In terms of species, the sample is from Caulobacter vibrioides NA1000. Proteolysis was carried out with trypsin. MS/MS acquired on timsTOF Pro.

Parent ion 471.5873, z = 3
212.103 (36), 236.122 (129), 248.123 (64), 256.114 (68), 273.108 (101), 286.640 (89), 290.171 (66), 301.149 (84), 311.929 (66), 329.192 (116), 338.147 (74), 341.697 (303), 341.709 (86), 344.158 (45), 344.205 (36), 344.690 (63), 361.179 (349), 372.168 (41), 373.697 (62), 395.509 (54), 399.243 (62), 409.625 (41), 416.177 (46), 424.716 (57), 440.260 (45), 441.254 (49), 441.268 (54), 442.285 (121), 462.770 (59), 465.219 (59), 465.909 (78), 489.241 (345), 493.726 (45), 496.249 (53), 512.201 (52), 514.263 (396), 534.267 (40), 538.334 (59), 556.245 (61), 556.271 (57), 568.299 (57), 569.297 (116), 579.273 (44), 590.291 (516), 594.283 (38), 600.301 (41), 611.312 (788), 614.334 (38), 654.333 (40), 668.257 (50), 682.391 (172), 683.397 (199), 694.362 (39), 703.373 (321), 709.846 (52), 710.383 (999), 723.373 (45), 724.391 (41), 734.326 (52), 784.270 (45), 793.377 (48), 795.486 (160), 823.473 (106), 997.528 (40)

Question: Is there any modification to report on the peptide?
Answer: No modification to report.

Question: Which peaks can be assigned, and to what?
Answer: 361.18 -> y3 | 489.24 -> y4 | 590.29 -> y5 | 703.37 -> y6 | 399.24 -> b3 | 514.26 -> b4 | 611.31 -> b5 | 710.38 -> b6 | 823.47 -> b7 | 462.77 -> b8++ | 344.16 -> y3-NH3 | 236.12 -> y4-H2O++ | 286.64 -> y5-H2O++ | 441.25 -> y8-H2O++ | 496.25 -> b4-H2O | 594.28 -> b5-NH3 | 682.39 -> a6 | 465.91 -> precursor-NH3+++ | 301.15 -> internal TQA | 416.18 -> internal TQAD

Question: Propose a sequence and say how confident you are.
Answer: LERDPVITQADR
Assignment confidence: very high
Alternative assignments: none close

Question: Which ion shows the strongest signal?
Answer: m/z 710.383 is assigned as b6, that is, the first 6 residues (LERDPV), charge 1+.

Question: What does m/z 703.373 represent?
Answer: It is y6 at m/z 703.373: the last 6 residues (ITQADR), charge 1+.

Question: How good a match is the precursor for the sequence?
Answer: theoretical_mz=471.5879; error=-1.3 ppm.